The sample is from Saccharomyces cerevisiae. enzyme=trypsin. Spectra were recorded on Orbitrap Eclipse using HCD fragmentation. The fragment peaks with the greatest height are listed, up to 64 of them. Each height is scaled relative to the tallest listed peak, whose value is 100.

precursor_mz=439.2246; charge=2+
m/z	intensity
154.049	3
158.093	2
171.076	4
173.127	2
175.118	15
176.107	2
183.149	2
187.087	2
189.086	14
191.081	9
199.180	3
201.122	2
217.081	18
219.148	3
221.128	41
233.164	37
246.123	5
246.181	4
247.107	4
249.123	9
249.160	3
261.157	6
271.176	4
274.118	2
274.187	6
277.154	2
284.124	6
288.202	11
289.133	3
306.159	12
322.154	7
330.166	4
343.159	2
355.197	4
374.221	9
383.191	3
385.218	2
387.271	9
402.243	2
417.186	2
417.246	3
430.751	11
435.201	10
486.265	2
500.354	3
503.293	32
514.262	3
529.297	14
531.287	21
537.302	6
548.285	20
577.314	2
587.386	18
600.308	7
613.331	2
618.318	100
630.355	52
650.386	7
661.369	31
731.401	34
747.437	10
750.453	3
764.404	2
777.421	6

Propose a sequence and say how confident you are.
{"SELLEMR": "secure, 99%"}

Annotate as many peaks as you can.
y_1-NH3 158.093
y_1 175.118
a_2 189.086
b_2 217.081
y_2-NH3 289.133
y_2 306.159
b_3 330.166
y_3-H2O 417.186
y_3 435.201
y_4 548.285
y_5 661.369
Probably mixed in: TFVNEIR, charge 2, m/z 439.74; its peaks: b_2 249.123, y_2 288.202, y_3 417.246, y_4 531.287, y_5 630.355, y_6 777.421